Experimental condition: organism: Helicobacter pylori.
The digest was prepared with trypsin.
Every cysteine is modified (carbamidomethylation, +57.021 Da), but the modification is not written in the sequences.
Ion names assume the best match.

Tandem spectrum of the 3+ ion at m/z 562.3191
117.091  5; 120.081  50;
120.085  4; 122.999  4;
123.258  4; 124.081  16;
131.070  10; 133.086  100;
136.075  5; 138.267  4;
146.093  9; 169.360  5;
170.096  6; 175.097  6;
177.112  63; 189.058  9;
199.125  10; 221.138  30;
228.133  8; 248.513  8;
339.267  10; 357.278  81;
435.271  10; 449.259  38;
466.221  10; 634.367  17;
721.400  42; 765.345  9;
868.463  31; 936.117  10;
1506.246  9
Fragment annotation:
435.27  y(3) +FLR
634.37  y(5) +AQ
721.40  y(6) +S
868.46  y(7) +F
228.13  b(2) +IN
120.08  imm(F)
136.08  imm(Y)
Proposed peptide: INLVYTLFSAQFLR
Match confidence: 90%
Modified residues: none
Monoisotopic mass: 1683.9348 Da
Share of listed intensity explained: 26%
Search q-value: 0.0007